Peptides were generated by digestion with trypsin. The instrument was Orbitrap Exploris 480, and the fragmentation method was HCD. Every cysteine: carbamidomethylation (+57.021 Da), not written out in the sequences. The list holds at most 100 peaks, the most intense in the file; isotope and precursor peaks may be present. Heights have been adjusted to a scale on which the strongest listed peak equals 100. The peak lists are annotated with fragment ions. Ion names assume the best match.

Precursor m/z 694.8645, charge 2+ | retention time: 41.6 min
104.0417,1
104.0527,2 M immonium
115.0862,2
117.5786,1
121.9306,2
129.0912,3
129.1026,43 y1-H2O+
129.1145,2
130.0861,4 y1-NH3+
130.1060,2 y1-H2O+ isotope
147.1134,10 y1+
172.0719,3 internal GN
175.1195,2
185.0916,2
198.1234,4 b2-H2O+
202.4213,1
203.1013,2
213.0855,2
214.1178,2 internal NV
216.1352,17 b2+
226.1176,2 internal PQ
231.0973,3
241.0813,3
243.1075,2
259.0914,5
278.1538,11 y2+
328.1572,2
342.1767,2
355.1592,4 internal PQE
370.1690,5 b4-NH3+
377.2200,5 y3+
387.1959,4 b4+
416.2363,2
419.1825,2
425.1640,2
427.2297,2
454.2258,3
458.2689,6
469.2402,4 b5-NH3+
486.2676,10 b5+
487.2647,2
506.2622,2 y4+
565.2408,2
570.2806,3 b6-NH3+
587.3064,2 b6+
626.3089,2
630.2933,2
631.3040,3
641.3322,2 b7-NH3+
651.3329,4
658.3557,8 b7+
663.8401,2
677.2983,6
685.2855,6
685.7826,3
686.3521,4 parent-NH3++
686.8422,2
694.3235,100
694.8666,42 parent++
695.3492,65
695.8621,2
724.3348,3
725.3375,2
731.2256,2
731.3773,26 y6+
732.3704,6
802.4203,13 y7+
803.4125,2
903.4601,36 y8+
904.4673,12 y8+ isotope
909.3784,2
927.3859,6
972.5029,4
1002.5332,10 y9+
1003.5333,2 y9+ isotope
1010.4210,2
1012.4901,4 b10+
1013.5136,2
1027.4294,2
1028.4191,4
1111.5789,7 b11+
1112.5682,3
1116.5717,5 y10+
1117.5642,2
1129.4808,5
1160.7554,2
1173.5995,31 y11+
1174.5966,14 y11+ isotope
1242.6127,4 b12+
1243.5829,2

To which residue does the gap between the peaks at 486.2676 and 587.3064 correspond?
The gap is 101.0388, which matches threonine (T), residue mass 101.0477.

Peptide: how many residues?
It contains 13 residues.

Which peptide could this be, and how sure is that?
SKGNVTAPQEVMK
Conf.: 0.99

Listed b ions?
b2, b4, b5, b6, b7, b10, b11 and b12.

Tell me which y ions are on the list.
y1, y2, y3, y4, y6, y7, y8, y9, y10 and y11.